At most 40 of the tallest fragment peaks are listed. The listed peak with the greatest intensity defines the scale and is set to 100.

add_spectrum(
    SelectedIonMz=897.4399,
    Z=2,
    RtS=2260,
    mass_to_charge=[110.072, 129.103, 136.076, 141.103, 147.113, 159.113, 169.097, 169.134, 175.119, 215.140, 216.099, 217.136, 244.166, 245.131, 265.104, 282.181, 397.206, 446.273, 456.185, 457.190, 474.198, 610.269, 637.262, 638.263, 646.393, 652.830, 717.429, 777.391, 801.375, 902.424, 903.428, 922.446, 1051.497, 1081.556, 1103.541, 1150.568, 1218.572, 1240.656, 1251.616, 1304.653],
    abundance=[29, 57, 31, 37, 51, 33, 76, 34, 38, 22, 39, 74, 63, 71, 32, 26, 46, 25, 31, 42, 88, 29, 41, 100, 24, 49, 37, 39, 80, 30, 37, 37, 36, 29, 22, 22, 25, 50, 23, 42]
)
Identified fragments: 175.119: y1 | 217.136: a2 | 245.131: b2 | 446.273: y4 | 646.393: y6 | 652.830: y12²⁺ | 717.429: y7 | 1240.656: y12-CH4SO | 1304.653: y12
Top candidate: IMASSPDM[Oxidation]DLATVSALR
Assignment confidence: good, 90%
Chemical formula: C74H128N20O27S2 | Bonds covered: 6 of 16 | Source protein: Pyrroline-5-carboxylate reductase 1, mitochondrial (PYCR1, P32322) | Protein positions: 30-46 | Precursor neutral mass: 1792.865 Da

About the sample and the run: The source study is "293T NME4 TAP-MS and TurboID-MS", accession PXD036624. The sample material stems from Homo sapiens. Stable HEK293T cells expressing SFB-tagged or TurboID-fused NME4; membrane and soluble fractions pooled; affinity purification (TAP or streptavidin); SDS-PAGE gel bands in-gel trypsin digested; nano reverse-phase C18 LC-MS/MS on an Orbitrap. Recorded for this sample: strain: HEK293T; material: cells; treatment: bait: NME4. Enzymatic digestion was performed using trypsin. Instrument: Q Exactive HF; fragmentation: HCD.